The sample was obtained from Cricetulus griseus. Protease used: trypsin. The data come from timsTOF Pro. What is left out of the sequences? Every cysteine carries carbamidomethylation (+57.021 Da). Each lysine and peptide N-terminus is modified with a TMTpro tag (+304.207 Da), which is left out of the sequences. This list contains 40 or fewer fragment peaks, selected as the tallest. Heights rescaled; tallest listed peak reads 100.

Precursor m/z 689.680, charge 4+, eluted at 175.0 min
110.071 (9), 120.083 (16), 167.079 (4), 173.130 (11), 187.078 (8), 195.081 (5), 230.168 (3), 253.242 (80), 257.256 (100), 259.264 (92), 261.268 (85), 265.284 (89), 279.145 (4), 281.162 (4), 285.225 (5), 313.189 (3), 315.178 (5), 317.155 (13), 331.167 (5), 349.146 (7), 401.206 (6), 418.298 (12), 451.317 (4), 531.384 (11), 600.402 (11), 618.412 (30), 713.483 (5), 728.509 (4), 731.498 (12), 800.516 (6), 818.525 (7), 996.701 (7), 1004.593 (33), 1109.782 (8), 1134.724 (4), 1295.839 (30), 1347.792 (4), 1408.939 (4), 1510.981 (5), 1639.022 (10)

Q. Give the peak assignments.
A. 451.317 (y1 +K), 996.701 (y3 +LK), 1109.782 (y4 +I), 1295.839 (y6 +GE), 1408.939 (y7 +I), 1639.022 (y9 +ET), 418.298 (b1 +I), 531.384 (b2 +L), 618.412 (b3 +S), 731.498 (b4 +I), 818.525 (b5 +S), 1004.593 (b7 +AD), 600.402 (b3-H2O), 713.483 (b4-H2O), 800.516 (b5-H2O)

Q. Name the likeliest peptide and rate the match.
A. ILSISADIETIGEILKK 99%

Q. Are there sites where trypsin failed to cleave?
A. 1 missed: after K16.

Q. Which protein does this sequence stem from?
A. Heterogeneous nuclear ribonucleoprotein K (Hnrnpk, A0A8C2MJP9), residues 87 to 103.

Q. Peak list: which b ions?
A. b1, b2, b3, b4, b5 and b7.

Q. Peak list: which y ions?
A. y1, y3, y4, y6, y7 and y9.